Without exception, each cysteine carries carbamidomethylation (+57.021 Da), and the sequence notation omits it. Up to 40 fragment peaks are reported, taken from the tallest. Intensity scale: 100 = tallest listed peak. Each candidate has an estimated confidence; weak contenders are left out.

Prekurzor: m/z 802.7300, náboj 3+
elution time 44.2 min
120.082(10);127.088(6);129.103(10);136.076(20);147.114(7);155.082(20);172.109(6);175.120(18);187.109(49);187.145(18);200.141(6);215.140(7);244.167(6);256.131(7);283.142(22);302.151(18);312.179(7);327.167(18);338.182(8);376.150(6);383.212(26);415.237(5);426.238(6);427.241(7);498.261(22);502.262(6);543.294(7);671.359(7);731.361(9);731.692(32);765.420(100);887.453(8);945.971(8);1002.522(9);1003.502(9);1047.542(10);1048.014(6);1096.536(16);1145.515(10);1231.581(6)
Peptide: DVPGFLQQSQN(+0.98)SGPGQPAVWHR
Conf.: long shot, 25%
Alternative assignments: DVPGFLQQSQ(+0.98)NSGPGQPAVWHR [long shot, 20%]; DVPGFLQ(+0.98)QSQNSGPGQPAVWHR [long shot, 20%]; DVPGFLQQ(+0.98)SQNSGPGQPAVWHR [long shot, 20%]
The site of the modification is ambiguous.
Protein match: 26S proteasome non-ATPase regulatory subunit 13 (PSMD13, Q9UNM6); Residues: 3-24; Measured neutral mass: 2405.168 Da
Fragment matches for the leading candidate: 120.082 = imm. F, 127.088 = int(PG-CO), 155.082 = int(PG), 175.120 = y1, 187.109 = a2, 283.142 = int(PGQ), 302.151 = int(PGF), 312.179 = y2, 383.212 = y6^2, 415.237 = int(PGFL), 498.261 = y3, 543.294 = int(PGFLQ), 731.361 = y20^3, 765.420 = y6, 945.971 = y17^2, 1047.542 = y9, 1048.014 = y19^2, 1096.536 = y20^2

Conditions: Sample organism: Homo sapiens. The protein sample was treated with trypsin for digestion. Method used for fragmentation: HCD.